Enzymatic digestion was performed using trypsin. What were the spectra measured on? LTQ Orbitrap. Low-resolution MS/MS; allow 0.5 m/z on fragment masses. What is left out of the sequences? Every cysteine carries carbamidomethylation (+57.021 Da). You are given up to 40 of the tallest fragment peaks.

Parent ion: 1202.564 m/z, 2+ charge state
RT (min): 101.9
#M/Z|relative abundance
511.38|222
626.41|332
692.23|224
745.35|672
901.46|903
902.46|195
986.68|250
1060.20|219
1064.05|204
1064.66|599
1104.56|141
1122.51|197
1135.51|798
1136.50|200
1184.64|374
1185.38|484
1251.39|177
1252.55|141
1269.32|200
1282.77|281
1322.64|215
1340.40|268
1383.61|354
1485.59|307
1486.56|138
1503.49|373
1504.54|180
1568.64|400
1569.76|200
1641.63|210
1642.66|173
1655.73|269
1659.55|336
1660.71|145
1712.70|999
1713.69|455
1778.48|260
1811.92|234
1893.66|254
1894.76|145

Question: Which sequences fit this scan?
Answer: GDIFCVGSGQTFAYGVLDSNYK(+6)
P(correct): 99%
Next best: none in contention

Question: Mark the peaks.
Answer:
- y6, 745.35
- y8, 901.46
- y9, 1064.66
- y10, 1135.51
- y11, 1282.77
- y12, 1383.61
- y14, 1568.64
- y15, 1655.73
- y16, 1712.70
- y17, 1811.92
- y18²⁺, 986.68
- y19²⁺, 1060.20
- b6, 692.23
- b11, 1122.51
- b12, 1269.32
- b13, 1340.40
- b14, 1503.49
- b16, 1659.55
- b11-H2O, 1104.56
- b12-H2O, 1251.39
- b13-H2O, 1322.64
- b14-H2O, 1485.59
- b16-H2O, 1641.63
- y8 M+1, 902.46
- y10 M+1, 1136.50
- b14 M+1, 1504.54
- y14 M+1, 1569.76
- b16 M+1, 1660.71
- y16 M+1, 1713.69

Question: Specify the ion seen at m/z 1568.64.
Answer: m/z: 1568.64 | Ion: y14 | Description: the last 14 residues (GQTFAYGVLDSNYK), charge 1+